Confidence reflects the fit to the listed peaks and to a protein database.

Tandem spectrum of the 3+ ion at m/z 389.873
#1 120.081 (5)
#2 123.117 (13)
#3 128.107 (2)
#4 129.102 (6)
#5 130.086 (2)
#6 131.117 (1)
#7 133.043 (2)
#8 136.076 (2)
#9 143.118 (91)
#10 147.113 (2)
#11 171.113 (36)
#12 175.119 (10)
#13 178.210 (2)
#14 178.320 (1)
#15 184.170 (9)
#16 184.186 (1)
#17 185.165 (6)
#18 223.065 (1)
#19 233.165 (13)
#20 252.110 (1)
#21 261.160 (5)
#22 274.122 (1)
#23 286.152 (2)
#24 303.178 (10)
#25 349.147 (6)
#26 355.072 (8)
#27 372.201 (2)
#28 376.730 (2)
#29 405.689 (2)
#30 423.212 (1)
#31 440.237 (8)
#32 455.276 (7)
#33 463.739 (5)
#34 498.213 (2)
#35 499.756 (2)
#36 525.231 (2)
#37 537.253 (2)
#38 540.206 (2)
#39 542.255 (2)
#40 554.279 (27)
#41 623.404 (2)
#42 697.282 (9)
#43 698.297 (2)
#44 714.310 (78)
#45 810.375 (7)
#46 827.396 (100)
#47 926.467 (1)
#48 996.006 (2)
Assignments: 175.12 -> y1 +R; 303.18 -> y2 +Q; 440.24 -> y3 +H; 554.28 -> y4 +N; 714.31 -> y5 +C[+57.0215]; 827.40 -> y6 +L; 926.47 -> y7 +V; 463.74 -> y7 2+; 171.11 -> b2 +AV; 286.15 -> y2-NH3; 423.21 -> y3-NH3; 537.25 -> y4-NH3; 697.28 -> y5-NH3; 349.15 -> y5-NH3 2+; 810.38 -> y6-NH3; 405.69 -> y6-NH3 2+; 143.12 -> a2; 252.11 -> int NH; 274.12 -> int LC[+57.0215]; 133.04 -> imm(C(cam))
Rank 1: AVAVLC[+57.0215]NHQR
Estimated confidence: high, 99%
Mods: carbamidomethylation on C6
Formula: C48H82N18O14S
Calculated mass: 1166.5979 Da
Explained intensity: 79%
Bonds covered: 8 of 9
Residues the ladder does not order: A1-V2

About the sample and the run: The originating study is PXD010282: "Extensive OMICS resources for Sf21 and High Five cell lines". Organisms in this study: Spodoptera frugiperda and Trichoplusia ni. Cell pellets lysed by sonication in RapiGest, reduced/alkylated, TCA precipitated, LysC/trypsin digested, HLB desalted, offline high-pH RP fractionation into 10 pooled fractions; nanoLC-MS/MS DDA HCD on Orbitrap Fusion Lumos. Sample details: strain: High Five; material: cells; extract: tryptic peptides, high pH reversed-phase prefractionated; method: MaxQuant Andromeda peak list, HCD FTMS. Proteins were digested with trypsin. These are deconvoluted peaks, so an ion of higher charge, the precursor included, can appear at its 1+ m/z.